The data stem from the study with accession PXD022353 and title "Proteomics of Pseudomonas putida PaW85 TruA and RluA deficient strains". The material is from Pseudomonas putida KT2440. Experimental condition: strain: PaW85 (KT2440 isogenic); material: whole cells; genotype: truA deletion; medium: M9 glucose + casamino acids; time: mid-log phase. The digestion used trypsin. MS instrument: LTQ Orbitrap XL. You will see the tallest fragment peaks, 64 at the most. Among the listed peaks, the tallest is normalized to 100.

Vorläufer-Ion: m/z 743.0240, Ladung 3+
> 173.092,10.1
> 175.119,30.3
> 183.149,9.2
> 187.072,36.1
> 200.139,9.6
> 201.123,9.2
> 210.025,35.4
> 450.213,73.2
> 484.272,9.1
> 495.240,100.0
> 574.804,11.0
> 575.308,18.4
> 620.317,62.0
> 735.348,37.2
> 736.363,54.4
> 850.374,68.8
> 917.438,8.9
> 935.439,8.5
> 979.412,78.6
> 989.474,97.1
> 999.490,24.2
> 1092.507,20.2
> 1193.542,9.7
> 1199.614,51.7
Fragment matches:
y1: 175.12
y4: 450.21
y6: 620.32
y7: 735.35
y8: 850.37
y9: 979.41
y10: 1092.51
y11: 1193.54
b2: 201.12
b9: 935.44
b9-H2O: 917.44
DA internal: 187.07
Sequences that fit:
  LSFDKDAGTVTLEDN(+0.98)GIGMSR | confident, 99%
PTMs: deamidation on N15
Chemical formula: C93H151N25O36S
Mass error: +1.2 ppm
Matched intensity: 51%
Cleavages seen: 10 of 20
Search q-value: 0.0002
Source protein: Chaperone protein HtpG (htpG, Q88FB9)
Location: 70-90
Organism: Pseudomonas putida
Measured neutral mass: 2226.050 Da
Residues whose order the peaks leave open: L1-S2, F3-T9, G16-I17, G18-S20